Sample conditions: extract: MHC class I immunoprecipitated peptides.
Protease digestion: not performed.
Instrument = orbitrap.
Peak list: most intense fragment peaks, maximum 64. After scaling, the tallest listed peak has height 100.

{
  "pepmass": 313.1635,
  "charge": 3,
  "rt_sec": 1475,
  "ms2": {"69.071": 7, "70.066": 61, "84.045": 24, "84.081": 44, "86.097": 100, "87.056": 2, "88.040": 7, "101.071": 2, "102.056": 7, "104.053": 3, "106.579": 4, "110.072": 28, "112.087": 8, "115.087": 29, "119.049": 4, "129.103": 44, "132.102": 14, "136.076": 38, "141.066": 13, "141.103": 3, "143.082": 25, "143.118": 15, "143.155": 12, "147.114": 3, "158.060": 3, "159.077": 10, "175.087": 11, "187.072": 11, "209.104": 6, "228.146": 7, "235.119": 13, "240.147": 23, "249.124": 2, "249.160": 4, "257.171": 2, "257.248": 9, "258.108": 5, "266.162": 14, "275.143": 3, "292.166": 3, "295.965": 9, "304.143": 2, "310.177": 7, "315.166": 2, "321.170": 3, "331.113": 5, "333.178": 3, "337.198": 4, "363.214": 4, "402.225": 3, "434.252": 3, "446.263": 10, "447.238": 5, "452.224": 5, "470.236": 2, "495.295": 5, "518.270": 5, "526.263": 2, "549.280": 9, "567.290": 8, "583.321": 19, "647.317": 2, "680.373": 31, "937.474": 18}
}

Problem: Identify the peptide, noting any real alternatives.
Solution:
#1 AADPHKADL (0.98)

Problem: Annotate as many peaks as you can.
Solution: 70.066 -> imm(P) | 84.081 -> imm(K-NH3) | 86.097 -> imm(L/I) | 88.040 -> imm(D) | 110.072 -> imm(H) | 115.087 -> a2 | 132.102 -> y1 | 143.082 -> b2 | 159.077 -> internal AD-CO | 187.072 -> internal AD | 235.119 -> internal PH | 258.108 -> b3 | 266.162 -> internal HK | 292.166 -> y5^2 | 315.166 -> internal KAD | 337.198 -> internal HKA | 363.214 -> internal PHK | 434.252 -> internal PHKA | 446.263 -> y4 | 452.224 -> internal HKAD | 549.280 -> internal PHKAD | 583.321 -> y5 | 680.373 -> y6 | 937.474 -> precursor

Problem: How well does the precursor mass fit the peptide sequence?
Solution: The expected m/z is 313.1628, making the error +2.3 ppm.